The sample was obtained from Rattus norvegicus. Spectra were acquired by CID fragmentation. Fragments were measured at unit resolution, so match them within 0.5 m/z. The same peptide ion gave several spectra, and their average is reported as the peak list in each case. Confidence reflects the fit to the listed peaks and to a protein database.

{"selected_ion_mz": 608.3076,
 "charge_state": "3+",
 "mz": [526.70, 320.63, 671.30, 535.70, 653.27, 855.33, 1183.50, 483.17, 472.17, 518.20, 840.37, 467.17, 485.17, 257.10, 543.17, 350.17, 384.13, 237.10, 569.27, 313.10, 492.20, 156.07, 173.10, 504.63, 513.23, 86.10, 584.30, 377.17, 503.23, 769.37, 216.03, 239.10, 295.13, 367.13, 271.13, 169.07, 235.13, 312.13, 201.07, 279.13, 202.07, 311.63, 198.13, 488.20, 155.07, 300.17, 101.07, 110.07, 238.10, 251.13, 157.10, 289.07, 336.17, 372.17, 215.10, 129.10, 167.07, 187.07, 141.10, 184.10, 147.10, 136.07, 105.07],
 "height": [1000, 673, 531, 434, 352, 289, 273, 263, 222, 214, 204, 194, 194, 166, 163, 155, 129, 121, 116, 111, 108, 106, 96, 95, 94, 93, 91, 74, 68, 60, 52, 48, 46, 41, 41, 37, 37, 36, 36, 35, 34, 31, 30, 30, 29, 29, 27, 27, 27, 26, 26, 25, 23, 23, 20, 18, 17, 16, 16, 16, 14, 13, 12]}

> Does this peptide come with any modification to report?
No, there is none to report.

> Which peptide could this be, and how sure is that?
VHLSFSPSQSLPASQTH, very strong

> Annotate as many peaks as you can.
156.07 = y1, 257.10 = y2, 472.17 = y4, 543.17 = y5, 320.63 = y6++, 377.17 = y7++, 840.37 = y8, 485.17 = y9++, 237.10 = b2, 350.17 = b3, 584.30 = b5, 671.30 = b6, 336.17 = b6++, 855.33 = b8, 492.20 = b9++, 535.70 = b10++, 1183.50 = b11, 239.10 = y2-H2O, 367.13 = y3-H2O, 653.27 = b6-H2O, 483.17 = b9-H2O++, 526.70 = b10-H2O++, 86.10 = L/I immonium, 110.07 = H immonium

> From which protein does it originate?
Alpha-1-inhibitor 3 (A1i3, P14046), residues 568 to 584 (not unique: other genes encoding it, 2).